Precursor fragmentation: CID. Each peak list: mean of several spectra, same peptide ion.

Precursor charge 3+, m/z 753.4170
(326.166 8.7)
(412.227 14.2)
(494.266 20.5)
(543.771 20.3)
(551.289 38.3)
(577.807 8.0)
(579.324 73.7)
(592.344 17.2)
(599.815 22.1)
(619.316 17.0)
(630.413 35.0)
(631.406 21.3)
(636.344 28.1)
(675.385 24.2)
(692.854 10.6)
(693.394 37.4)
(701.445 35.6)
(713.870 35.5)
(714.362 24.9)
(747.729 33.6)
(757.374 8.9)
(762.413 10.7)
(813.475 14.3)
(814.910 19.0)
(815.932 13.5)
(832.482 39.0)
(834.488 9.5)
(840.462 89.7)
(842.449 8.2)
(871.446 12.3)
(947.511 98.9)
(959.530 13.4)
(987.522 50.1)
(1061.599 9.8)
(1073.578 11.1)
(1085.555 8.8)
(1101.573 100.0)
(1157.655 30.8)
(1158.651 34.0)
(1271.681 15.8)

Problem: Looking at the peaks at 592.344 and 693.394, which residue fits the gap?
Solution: A difference of 101.050 is observed; it matches threonine (T), residue mass 101.048.

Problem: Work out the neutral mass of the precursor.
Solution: The calculation (m/z − 1.00728) × 3 returns 2257.229 Da.

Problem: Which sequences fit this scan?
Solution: RPPGLATFFNPIDMALLSAVK
Match confidence: 99%

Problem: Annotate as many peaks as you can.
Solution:
- 326.166: int(PID)
- 412.227: b8-NH3^2
- 494.266: b9^2
- 551.289: b10^2
- 579.324: y11^2
- 592.344: b6
- 599.815: b11^2
- 630.413: y6
- 631.406: y6 M+1
- 636.344: y12^2
- 675.385: b7-H2O
- 693.394: b7
- 701.445: y7
- 713.870: b13^2
- 714.362: b13^2 M+1
- 747.729: precursor-NH3^3
- 814.910: b15^2
- 832.482: y8
- 840.462: b8
- 871.446: b16^2
- 947.511: y9
- 959.530: a9
- 987.522: b9
- 1073.578: a10
- 1101.573: b10
- 1157.655: y11
- 1158.651: y11 M+1
- 1271.681: y12